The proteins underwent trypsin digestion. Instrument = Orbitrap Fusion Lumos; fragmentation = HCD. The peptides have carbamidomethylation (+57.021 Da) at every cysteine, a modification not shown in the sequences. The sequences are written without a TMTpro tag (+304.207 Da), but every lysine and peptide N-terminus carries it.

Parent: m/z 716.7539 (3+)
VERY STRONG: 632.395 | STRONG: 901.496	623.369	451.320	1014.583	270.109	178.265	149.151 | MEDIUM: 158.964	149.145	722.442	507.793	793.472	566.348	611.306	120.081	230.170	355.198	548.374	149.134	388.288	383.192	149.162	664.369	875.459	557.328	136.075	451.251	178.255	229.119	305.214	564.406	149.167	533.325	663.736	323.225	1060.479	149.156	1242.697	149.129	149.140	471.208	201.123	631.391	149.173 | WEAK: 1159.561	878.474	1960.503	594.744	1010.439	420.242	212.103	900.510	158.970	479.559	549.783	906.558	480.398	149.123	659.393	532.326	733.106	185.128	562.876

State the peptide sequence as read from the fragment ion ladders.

The precursor is at m/z 716.7539, its charge is 3+, and its neutral mass is 2147.240 Da.

y series from the C-terminal end, starting value H2O + H+ (19.018):
y1 451.320: +432.302 = K(+304.21)
y2 566.348: +115.028 = D
y3 623.369: +57.021 = G
y4 722.442: +99.073 = V
y5 793.472: +71.030 = A
y6 906.558: +113.086 = L/I
Taking the last y ion from MH+ leaves 1241.69 = an unresolved gap

The b ions, taken from the N-terminus, build up from a proton (1.007):
b1 420.242: +419.235 = D with the terminal +304.21
b2 533.325: +113.083 = L/I
b3 632.395: +99.070 = V
b? 901.496: +269.101 = an unresolved gap
b? 1014.583: +113.087 = L/I
b? 1242.697: +228.114 = a gap that could be D + L/I, or E + V

These singly charged ions give only part of the sequence: DLV[gap 269.101]L[gap 228.114]LAVGDK. L is written for L/I.

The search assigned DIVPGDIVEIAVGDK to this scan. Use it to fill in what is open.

269.101: PGD, 269.101 by calculation
228.114: VE, 228.111 by calculation
Total: 2147.233 Da calculated, 2147.240 Da from the precursor.

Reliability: 0.99
Fragment matches:
451.320 y1
566.348 y2
623.369 y3
722.442 y4
793.472 y5
906.558 y6
420.242 b1
533.325 b2
632.395 b3
901.496 b6
1014.583 b7
1242.697 b9
185.128 int IA
201.123 int DI-CO
229.119 int DI
270.109 int PGD
383.192 int PGDI
611.306 int PGDIVE
305.214 whole tag